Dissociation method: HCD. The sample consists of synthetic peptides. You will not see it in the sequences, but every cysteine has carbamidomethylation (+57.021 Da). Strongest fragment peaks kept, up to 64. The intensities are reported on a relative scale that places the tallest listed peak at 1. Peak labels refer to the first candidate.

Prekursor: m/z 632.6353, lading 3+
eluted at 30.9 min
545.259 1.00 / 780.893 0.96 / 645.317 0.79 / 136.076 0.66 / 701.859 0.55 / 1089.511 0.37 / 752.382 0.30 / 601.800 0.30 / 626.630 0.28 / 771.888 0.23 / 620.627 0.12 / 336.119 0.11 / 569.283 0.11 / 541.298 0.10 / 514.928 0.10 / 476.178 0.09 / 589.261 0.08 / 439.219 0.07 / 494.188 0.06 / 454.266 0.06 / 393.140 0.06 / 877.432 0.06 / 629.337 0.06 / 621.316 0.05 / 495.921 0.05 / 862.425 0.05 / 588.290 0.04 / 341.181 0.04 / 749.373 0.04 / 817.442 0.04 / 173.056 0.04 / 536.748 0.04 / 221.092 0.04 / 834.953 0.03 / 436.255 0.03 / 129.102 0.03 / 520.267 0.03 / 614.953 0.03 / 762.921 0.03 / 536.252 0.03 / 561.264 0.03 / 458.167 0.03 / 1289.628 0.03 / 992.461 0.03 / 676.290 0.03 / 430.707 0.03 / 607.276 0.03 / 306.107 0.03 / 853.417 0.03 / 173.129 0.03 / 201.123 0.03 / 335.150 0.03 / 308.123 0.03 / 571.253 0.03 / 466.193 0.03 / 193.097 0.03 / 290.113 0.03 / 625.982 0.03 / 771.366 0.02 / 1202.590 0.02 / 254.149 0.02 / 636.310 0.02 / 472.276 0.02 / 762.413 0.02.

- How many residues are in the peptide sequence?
  17 residues.

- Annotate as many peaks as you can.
  136.076 imm(Y); 173.056 b2; 173.129 int(LS-CO); 193.097 int(GY-CO); 201.123 int(LS); 221.092 int(GY); 308.123 a3; 335.150 y2; 336.119 b3; 393.140 b4; 430.707 y7-NH3++; 439.219 y7++; 466.193 a5; 476.178 b5-H2O; 494.188 b5; 520.267 y4; 536.252 y9-H2O++; 536.748 y9-NH3++; 545.259 y9++; 589.261 b6-H2O; 601.800 y10++; 607.276 b6; 621.316 y5; 626.630 precursor-H2O+++; 636.310 y11-H2O++; 645.317 y11++; 676.290 b7-H2O; 701.859 y12++; 749.373 y6; 752.382 y13++; 771.888 y14-H2O++; 780.893 y14++; 853.417 y15-H2O++; 862.425 y15++; 877.432 y7; 992.461 y8; 1089.511 y9; 1202.590 y10; 1289.628 y11

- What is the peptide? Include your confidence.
  DGYGTLSLPDQQTGKCR, 0.99

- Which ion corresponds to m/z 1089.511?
  mz=1089.511; ion=y9; description=the last 9 residues (PDQQTGKCR), charge 1+

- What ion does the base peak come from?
  The ion y9++ gives the peak at m/z 545.259; it corresponds to the last 9 residues (PDQQTGKCR), charge 2+.

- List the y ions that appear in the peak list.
  y2, y4, y5, y6, y7, y8, y9, y10, y11, y12, y13, y14 and y15.